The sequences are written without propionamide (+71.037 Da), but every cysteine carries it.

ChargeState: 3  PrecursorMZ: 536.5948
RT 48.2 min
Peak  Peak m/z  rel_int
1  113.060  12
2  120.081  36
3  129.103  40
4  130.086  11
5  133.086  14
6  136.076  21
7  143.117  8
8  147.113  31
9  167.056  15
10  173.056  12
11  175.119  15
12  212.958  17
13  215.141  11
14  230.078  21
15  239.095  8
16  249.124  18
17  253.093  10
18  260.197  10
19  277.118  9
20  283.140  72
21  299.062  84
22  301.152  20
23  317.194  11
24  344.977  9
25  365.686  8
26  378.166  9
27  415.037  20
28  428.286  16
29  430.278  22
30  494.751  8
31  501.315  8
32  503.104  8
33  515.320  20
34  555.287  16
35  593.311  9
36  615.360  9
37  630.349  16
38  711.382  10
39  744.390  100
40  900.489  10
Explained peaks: y1+ = 175.119, y3+ = 317.194, y4+ = 430.278, y5+ = 501.315, y6+ = 615.360, y9++ = 494.751, b2+ = 277.118, b3+ = 378.166, a2+ = 249.124, imm(F) = 120.081
Proposed sequence: FETLEPEM[Oxidation]NALAAR
Posterior probability: 99%
Molecular formula: C69H110N18O24S | Calculated monoisotopic mass: 1606.7661 Da | Precursor error: -2.2 ppm | Organism: Bos taurus | Precursor neutral mass: 1606.763 Da | Residues whose order the peaks leave open: F1-E2, L4-E5, P6-M8

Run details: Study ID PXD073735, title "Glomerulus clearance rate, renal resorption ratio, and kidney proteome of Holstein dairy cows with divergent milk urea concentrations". Biological source: Bos taurus. Protease for the digest: trypsin. Instrument of acquisition: Q Exactive HF.